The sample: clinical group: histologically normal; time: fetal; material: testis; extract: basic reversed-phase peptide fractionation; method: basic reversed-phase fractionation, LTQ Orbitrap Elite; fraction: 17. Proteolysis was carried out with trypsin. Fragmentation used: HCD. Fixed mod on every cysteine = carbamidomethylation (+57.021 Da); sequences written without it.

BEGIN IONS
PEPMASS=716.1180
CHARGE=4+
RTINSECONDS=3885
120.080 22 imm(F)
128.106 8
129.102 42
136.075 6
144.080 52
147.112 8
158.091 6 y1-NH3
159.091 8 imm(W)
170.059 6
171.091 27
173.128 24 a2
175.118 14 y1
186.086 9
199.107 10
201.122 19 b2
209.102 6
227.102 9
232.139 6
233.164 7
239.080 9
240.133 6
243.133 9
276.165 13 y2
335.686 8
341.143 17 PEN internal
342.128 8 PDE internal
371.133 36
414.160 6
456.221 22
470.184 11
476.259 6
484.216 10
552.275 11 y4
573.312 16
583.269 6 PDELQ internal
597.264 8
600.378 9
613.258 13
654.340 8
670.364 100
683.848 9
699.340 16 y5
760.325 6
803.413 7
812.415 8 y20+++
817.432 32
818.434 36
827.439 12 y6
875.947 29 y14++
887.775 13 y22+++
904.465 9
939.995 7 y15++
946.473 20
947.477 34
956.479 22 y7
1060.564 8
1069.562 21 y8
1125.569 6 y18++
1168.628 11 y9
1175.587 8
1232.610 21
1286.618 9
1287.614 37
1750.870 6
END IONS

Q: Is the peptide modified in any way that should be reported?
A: None to report.

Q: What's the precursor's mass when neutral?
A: A neutral mass of 2860.443 Da follows from (m/z − 1.00728) × 4.

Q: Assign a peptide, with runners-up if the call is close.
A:
  VTPENAGQWKPDELQVLEKFFETR, 0.98

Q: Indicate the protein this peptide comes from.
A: Mediator of RNA polymerase II transcription subunit 14 (MED14, O60244), residues 1265 to 1288.

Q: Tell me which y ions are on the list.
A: y1, y2, y4, y5, y6, y7, y8, y9, y14, y15, y18, y20 and y22.

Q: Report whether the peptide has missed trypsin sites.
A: Yes; the enzyme missed 1, after K19.

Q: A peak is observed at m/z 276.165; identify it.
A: The signal at m/z 276.165 is annotated y2: the last 2 residues (TR), charge 1+.